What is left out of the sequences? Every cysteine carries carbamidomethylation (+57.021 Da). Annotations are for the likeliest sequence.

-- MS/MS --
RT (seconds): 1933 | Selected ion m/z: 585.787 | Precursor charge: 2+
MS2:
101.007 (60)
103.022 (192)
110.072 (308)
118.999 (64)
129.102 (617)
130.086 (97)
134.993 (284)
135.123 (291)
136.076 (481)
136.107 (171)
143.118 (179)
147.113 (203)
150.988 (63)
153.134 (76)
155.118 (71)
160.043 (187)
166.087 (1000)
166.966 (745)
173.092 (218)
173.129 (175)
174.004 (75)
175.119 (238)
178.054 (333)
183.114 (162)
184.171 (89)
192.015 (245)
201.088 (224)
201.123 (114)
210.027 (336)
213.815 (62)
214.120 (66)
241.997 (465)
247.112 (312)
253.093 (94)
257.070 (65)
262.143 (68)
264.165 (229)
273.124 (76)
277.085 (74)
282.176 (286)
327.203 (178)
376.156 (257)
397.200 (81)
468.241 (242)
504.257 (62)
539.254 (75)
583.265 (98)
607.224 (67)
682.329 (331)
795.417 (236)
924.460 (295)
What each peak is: 153.134 -> y1; 282.176 -> y2; 397.200 -> y3; 468.241 -> y4; 583.265 -> y5; 682.329 -> y6; 795.417 -> y7; 924.460 -> y8; 247.112 -> b2; 376.156 -> b3; 135.123 -> y1-18; 136.107 -> y1-17; 264.165 -> y2-18; 183.114 -> b2-64
Top candidate: VM(ox)EIVDADEK(+6) - confident
Chemical formula: C42[13C]6H81N11O20S; Theoretical neutral mass: 1169.5581 Da; Matched intensity: 28%; Residues the ladder does not order: V1-M2

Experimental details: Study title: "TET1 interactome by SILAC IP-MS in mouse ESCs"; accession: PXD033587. The sample under study is from Mus musculus. The study asks whether TET1 has catalytic activity-independent functions at bivalent genes in mouse embryonic stem cells by mapping its protein interactome. FLAG-tagged TET1 immunoprecipitates were compared with empty-vector immunoprecipitates by SILAC, in two label-swapped biological replicates. Sample conditions: material: embryonic stem cells; silac mix: Tet1 FLAG IP (light) vs empty vector IP (heavy). The protease used was trypsin. Precursors were fragmented using HCD; instrument: LTQ Orbitrap Velos.